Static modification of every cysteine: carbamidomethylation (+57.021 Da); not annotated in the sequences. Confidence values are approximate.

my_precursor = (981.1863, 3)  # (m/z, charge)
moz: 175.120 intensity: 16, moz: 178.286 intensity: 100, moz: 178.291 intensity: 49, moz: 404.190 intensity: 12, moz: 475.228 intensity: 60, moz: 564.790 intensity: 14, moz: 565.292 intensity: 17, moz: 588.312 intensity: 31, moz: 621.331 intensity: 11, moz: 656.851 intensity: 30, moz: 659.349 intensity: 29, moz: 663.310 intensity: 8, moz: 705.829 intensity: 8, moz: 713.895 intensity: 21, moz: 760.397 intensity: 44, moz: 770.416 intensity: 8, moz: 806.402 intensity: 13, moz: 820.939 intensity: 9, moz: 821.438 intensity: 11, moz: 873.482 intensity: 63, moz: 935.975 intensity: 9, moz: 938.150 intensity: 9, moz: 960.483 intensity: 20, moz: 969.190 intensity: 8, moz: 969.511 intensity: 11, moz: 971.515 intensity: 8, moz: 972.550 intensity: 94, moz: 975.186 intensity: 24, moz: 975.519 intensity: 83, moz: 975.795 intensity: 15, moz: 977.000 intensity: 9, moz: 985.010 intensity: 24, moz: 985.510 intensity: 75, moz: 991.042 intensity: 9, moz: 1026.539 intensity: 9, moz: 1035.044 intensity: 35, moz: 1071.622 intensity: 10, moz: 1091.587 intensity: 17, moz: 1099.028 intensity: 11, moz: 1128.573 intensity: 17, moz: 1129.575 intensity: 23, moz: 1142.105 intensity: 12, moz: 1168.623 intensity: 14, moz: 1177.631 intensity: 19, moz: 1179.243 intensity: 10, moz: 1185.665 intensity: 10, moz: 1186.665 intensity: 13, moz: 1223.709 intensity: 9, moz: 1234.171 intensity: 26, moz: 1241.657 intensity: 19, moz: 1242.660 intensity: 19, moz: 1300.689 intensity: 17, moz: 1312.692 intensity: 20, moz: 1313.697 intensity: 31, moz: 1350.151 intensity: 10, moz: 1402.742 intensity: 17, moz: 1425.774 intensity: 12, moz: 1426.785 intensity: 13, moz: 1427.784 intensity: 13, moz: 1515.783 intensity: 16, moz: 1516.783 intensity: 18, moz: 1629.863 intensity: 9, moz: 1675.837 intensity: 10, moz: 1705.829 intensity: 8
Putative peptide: FETERPSLPAIALNTDNVVLTAIANDR selected as M+1
Confidence: 75%
Could also be: FETERPSLPAIALN(+0.98)TDNVVLTAIANDR [5%]; something unlisted [20%]
Precursor neutral mass: 2940.537 Da (M+1 peak)
Peak assignments (first sequence):
moz: 175.120 intensity: 16 ann: y1, moz: 178.286 intensity: 100 ann: unknown, moz: 178.291 intensity: 49 ann: unknown, moz: 404.190 intensity: 12 ann: y3, moz: 475.228 intensity: 60 ann: y4, moz: 564.790 intensity: 14 ann: b10^2, moz: 565.292 intensity: 17 ann: b10^2+i, moz: 588.312 intensity: 31 ann: y5, moz: 621.331 intensity: 11 ann: b11^2, moz: 656.851 intensity: 30 ann: b12^2, moz: 659.349 intensity: 29 ann: y6, moz: 663.310 intensity: 8 ann: b5, moz: 705.829 intensity: 8 ann: unknown, moz: 713.895 intensity: 21 ann: unknown, moz: 760.397 intensity: 44 ann: y7, moz: 770.416 intensity: 8 ann: b14^2, moz: 806.402 intensity: 13 ann: unknown, moz: 820.939 intensity: 9 ann: b15^2, moz: 821.438 intensity: 11 ann: b15^2+i, moz: 873.482 intensity: 63 ann: y8, moz: 935.975 intensity: 9 ann: unknown, moz: 938.150 intensity: 9 ann: unknown, moz: 960.483 intensity: 20 ann: b8, moz: 969.190 intensity: 8 ann: unknown, moz: 969.511 intensity: 11 ann: unknown, moz: 971.515 intensity: 8 ann: unknown, moz: 972.550 intensity: 94 ann: y9, moz: 975.186 intensity: 24 ann: precursor-17^3, moz: 975.519 intensity: 83 ann: precursor-17^3+i, moz: 975.795 intensity: 15 ann: unknown, moz: 977.000 intensity: 9 ann: unknown, moz: 985.010 intensity: 24 ann: b18^2, moz: 985.510 intensity: 75 ann: b18^2+i, moz: 991.042 intensity: 9 ann: y19^2, moz: 1026.539 intensity: 9 ann: unknown, moz: 1035.044 intensity: 35 ann: unknown, moz: 1071.622 intensity: 10 ann: y10, moz: 1091.587 intensity: 17 ann: unknown, moz: 1099.028 intensity: 11 ann: unknown, moz: 1128.573 intensity: 17 ann: b10, moz: 1129.575 intensity: 23 ann: b10+i, moz: 1142.105 intensity: 12 ann: unknown, moz: 1168.623 intensity: 14 ann: unknown, moz: 1177.631 intensity: 19 ann: unknown, moz: 1179.243 intensity: 10 ann: unknown, moz: 1185.665 intensity: 10 ann: y11, moz: 1186.665 intensity: 13 ann: y11+i, moz: 1223.709 intensity: 9 ann: unknown, moz: 1234.171 intensity: 26 ann: unknown, moz: 1241.657 intensity: 19 ann: b11, moz: 1242.660 intensity: 19 ann: b11+i, moz: 1300.689 intensity: 17 ann: y12, moz: 1312.692 intensity: 20 ann: b12, moz: 1313.697 intensity: 31 ann: b12+i, moz: 1350.151 intensity: 10 ann: unknown, moz: 1402.742 intensity: 17 ann: unknown, moz: 1425.774 intensity: 12 ann: b13, moz: 1426.785 intensity: 13 ann: b13+i, moz: 1427.784 intensity: 13 ann: b13+2i, moz: 1515.783 intensity: 16 ann: y14, moz: 1516.783 intensity: 18 ann: y14+i, moz: 1629.863 intensity: 9 ann: unknown, moz: 1675.837 intensity: 10 ann: unknown, moz: 1705.829 intensity: 8 ann: unknown

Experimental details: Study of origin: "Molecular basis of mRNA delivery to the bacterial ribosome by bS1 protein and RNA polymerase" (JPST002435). The sample originates from Escherichia coli. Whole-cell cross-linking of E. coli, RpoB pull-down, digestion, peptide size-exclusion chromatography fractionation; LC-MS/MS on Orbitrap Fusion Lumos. Conditions of this sample: fraction: peptide SEC fraction 7. Protein digestion was performed with trypsin. Measured on Orbitrap Fusion Lumos (HCD).